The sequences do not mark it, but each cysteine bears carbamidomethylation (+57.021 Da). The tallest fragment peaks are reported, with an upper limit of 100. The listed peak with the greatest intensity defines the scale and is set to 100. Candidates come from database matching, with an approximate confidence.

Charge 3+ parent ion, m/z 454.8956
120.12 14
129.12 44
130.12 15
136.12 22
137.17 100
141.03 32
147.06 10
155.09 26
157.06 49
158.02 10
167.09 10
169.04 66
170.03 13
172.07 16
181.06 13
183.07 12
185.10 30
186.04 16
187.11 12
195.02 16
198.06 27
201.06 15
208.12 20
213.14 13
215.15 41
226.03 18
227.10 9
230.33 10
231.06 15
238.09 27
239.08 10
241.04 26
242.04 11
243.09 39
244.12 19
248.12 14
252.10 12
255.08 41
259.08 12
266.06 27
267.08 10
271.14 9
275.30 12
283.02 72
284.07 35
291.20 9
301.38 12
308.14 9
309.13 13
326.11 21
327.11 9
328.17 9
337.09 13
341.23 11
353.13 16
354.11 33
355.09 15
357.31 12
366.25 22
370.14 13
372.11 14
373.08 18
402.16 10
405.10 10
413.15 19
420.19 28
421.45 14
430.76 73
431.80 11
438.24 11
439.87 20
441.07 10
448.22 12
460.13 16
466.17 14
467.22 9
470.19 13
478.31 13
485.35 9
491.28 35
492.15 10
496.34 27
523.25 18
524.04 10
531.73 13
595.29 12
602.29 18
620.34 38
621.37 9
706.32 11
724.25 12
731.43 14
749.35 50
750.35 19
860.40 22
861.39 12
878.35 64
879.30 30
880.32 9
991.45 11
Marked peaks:
- 155.09: y1
- 420.19: y3
- 491.28: y4
- 620.34: y5
- 749.35: y6
- 878.35: y7
- 439.87: y7++
- 991.45: y8
- 496.34: y8++
- 372.11: b5
- 243.09: b6++
- 137.17: y1-H2O
- 266.06: y2-H2O
- 602.29: y5-H2O
- 169.04: b2-H2O
- 226.03: b3-H2O
- 283.02: b4-H2O
- 354.11: b5-H2O
- 492.15: y4 M+1
- 621.37: y5 M+1
- 750.35: y6 M+1
- 879.30: y7 M+1
ID: EGGGAIEEEAK(+8.01)EK(+8.01)
Est. probability: 0.99
PTMs: a heavy SILAC label on K11 and a heavy SILAC label on K13
Molecular formula: C43[13C]12H91N11[15N]4O24
Calculated monoisotopic mass: 1361.6645 Da
Intensity explained: 37%
Protein match: SWI/SNF complex subunit SMARCC2 (SMARCC2, Q8TAQ2)
Location: 777-789
Organism: Homo sapiens
Residues the ladder does not order: E1-A5, K11-E12

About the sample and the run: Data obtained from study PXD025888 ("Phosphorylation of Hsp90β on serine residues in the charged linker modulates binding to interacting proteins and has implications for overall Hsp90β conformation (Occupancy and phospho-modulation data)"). The sample derives from Homo sapiens. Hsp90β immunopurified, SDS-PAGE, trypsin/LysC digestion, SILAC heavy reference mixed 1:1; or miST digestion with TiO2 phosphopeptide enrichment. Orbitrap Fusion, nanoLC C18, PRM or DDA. These spectra were measured on Orbitrap Fusion. Fragment tolerance: 0.5 m/z.